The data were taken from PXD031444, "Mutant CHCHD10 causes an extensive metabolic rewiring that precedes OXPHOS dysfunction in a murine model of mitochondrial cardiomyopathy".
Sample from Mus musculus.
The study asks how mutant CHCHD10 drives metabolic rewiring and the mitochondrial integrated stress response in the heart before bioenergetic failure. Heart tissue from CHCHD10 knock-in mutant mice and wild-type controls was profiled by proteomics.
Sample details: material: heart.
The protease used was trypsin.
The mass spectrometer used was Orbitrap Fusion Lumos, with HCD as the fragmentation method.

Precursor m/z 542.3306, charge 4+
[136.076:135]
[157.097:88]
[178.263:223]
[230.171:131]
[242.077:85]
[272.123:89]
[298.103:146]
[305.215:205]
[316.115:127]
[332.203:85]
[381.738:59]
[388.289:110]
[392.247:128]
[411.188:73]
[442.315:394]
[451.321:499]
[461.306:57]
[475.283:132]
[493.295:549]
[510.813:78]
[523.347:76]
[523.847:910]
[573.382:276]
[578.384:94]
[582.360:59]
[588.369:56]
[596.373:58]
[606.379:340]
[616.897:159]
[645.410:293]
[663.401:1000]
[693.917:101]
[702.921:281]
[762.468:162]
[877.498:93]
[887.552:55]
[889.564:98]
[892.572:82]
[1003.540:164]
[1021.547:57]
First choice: [+304.2071]-STIGVDGSVYK[+304.2071]K[+304.2071] - secure
Modified residues: a TMTpro tag on the N-terminus, a TMTpro tag on K11 and a TMTpro tag on K12
Formula: C79[13C]21H167N17[15N]6O28
Monoisotopic mass: 2165.2878 Da
Precursor mass error: +2.6 ppm
Matched intensity: 80%
Bond coverage: 11 of 11
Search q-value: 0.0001
Observed mass: 2165.293 Da
Order not shown by the fragments: none
Peak annotations: 136.08: immonium Y, 157.10: internal GV, 272.12: internal GVD, 305.22: tag ion, 392.25: b1, 442.32: y2++, 451.32: y1, 475.28: b2-H2O, 493.30: b2, 523.85: y3++, 573.38: y4++, 578.38: a3, 588.37: b3-H2O, 596.37: internal YK[+304.2071], 606.38: b3, 616.90: y5++, 645.41: y6++, 663.40: b4, 693.92: y7-H2O++, 702.92: y7++, 762.47: b5, 877.50: b6, 1003.54: b8-H2O, 1021.55: b8